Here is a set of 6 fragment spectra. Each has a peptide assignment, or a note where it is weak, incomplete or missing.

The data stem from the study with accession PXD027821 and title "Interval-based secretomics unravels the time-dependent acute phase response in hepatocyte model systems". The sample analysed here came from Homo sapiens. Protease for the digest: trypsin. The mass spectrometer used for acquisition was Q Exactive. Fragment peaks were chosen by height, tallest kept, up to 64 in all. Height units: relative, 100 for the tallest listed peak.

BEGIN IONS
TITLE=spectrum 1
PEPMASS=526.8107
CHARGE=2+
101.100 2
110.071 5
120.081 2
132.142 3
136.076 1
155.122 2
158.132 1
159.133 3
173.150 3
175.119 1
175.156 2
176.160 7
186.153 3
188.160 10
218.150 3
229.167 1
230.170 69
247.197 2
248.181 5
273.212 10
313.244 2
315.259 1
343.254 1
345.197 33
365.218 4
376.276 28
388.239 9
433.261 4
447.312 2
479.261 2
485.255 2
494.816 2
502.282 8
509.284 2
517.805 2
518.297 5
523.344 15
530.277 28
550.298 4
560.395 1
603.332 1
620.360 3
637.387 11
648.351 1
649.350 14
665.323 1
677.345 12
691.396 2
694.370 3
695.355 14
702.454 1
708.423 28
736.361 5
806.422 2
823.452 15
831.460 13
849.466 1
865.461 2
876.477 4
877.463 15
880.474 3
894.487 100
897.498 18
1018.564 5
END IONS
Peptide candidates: not identified
Measured neutral mass: 1051.607 Da

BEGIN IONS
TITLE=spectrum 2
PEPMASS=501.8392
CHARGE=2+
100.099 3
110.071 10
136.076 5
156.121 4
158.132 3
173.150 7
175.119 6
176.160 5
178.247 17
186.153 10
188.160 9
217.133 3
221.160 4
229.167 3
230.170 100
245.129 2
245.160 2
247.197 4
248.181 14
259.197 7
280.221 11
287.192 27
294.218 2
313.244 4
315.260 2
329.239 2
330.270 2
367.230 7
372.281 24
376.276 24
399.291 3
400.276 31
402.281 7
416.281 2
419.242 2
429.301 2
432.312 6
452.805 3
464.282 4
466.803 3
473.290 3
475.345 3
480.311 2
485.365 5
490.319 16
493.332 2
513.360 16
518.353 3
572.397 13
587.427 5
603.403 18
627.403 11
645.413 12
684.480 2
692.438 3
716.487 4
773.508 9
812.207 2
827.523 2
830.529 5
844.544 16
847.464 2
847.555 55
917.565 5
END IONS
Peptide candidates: unknown
Measured neutral mass: 1001.664 Da

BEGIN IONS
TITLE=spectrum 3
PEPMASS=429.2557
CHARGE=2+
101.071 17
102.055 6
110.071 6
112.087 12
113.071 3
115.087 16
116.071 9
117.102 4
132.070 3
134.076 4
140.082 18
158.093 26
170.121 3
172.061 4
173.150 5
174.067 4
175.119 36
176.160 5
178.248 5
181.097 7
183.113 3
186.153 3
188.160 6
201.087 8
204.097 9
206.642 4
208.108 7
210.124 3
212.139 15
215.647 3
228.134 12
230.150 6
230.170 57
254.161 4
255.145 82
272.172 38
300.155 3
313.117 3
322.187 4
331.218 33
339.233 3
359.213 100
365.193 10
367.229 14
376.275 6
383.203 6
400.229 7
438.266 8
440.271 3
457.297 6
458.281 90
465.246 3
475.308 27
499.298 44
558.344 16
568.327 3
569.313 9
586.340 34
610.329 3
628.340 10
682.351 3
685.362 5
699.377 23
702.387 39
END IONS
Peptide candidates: no confident match
Measured neutral mass: 856.497 Da

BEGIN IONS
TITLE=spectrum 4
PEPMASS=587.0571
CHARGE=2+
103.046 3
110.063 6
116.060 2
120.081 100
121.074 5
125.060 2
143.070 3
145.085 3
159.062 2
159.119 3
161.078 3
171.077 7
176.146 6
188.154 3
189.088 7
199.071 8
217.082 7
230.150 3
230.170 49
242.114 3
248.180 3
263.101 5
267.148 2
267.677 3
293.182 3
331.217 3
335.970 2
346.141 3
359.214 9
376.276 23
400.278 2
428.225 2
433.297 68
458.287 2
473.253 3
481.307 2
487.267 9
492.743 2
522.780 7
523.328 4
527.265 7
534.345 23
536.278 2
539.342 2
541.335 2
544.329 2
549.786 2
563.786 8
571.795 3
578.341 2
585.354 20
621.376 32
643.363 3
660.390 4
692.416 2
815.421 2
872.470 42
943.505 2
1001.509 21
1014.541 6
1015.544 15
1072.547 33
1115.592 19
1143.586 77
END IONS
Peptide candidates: no reliable match
Measured neutral mass: 1172.100 Da

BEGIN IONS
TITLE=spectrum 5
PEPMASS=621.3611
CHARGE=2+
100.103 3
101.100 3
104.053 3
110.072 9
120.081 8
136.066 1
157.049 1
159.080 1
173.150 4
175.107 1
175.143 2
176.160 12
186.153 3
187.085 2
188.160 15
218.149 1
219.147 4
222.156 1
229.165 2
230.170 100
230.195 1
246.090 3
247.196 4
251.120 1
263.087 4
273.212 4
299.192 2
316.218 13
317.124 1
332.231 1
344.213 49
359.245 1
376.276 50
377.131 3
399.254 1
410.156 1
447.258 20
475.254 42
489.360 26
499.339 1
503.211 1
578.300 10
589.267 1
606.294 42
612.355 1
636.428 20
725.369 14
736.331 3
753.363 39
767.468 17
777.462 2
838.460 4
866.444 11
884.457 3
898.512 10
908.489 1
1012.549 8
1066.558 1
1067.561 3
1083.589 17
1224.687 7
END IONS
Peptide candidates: none found
Measured neutral mass: 1240.708 Da

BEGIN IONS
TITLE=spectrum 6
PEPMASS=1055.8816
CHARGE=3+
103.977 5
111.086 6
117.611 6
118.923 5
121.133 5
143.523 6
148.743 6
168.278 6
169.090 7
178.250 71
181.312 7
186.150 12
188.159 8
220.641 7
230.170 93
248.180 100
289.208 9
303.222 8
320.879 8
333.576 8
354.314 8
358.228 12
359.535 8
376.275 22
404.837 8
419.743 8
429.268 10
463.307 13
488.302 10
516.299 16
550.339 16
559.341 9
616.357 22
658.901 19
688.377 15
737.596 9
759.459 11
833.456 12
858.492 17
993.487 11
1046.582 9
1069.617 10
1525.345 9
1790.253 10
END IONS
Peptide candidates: not identified
Measured neutral mass: 3164.623 Da